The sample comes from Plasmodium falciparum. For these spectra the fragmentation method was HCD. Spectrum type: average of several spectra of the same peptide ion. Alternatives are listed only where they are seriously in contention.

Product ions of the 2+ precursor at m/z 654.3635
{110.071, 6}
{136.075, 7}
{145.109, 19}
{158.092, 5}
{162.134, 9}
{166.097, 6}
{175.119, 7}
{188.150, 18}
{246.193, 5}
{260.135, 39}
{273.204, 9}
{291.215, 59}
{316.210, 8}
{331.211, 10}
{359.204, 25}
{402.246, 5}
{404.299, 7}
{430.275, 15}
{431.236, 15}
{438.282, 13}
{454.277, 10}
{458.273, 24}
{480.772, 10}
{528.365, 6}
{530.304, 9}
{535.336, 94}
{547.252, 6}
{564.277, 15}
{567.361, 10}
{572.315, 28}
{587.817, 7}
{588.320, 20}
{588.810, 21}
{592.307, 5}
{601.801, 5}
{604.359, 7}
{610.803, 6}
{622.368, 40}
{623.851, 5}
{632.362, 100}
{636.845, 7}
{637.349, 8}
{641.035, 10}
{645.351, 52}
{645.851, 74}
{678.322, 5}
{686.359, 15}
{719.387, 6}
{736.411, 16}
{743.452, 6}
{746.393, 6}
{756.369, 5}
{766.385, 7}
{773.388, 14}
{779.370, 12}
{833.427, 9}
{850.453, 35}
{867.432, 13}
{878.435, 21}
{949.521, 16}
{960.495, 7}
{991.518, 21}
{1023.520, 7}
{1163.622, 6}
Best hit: [+144.1021]-DVVNNSPFK[+144.1021]
Reliability: very strong, 99%
Other possibilities: -
PTMs: an iTRAQ 4-plex tag on the N-terminus and an iTRAQ 4-plex tag on K9; Formula: C53[13C]6H94N14[15N]2O17; Calculated mass: 1306.7125 Da; Intensity explained: 57%; Bonds covered: 8 of 8; Order taken from the database: none
Matched peaks:
{110.071, 6} <unassigned>
{136.075, 7} <unassigned>
{145.109, 19} <tag ion>
{158.092, 5} <unassigned>
{162.134, 9} <unassigned>
{166.097, 6} <unassigned>
{175.119, 7} <unassigned>
{188.150, 18} <unassigned>
{246.193, 5} <unassigned>
{260.135, 39} <b1>
{273.204, 9} <y1-H2O>
{291.215, 59} <y1>
{316.210, 8} <unassigned>
{331.211, 10} <a2>
{359.204, 25} <b2>
{402.246, 5} <unassigned>
{404.299, 7} <unassigned>
{430.275, 15} <a3>
{431.236, 15} <unassigned>
{438.282, 13} <y2>
{454.277, 10} <unassigned>
{458.273, 24} <b3>
{480.772, 10} <unassigned>
{528.365, 6} <unassigned>
{530.304, 9} <unassigned>
{535.336, 94} <y3>
{547.252, 6} <unassigned>
{564.277, 15} <unassigned>
{567.361, 10} <unassigned>
{572.315, 28} <b4>
{587.817, 7} <unassigned>
{588.320, 20} <unassigned>
{588.810, 21} <unassigned>
{592.307, 5} <unassigned>
{601.801, 5} <unassigned>
{604.359, 7} <y4-H2O>
{610.803, 6} <unassigned>
{622.368, 40} <y4>
{623.851, 5} <unassigned>
{632.362, 100} <unassigned>
{636.845, 7} <unassigned>
{637.349, 8} <unassigned>
{641.035, 10} <unassigned>
{645.351, 52} <precursor-H2O 2+>
{645.851, 74} <precursor-NH3 2+>
{678.322, 5} <unassigned>
{686.359, 15} <b5>
{719.387, 6} <y5-NH3>
{736.411, 16} <y5>
{743.452, 6} <unassigned>
{746.393, 6} <unassigned>
{756.369, 5} <b6-NH3>
{766.385, 7} <unassigned>
{773.388, 14} <b6>
{779.370, 12} <unassigned>
{833.427, 9} <y6-NH3>
{850.453, 35} <y6>
{867.432, 13} <unassigned>
{878.435, 21} <unassigned>
{949.521, 16} <y7>
{960.495, 7} <unassigned>
{991.518, 21} <unassigned>
{1023.520, 7} <unassigned>
{1163.622, 6} <unassigned>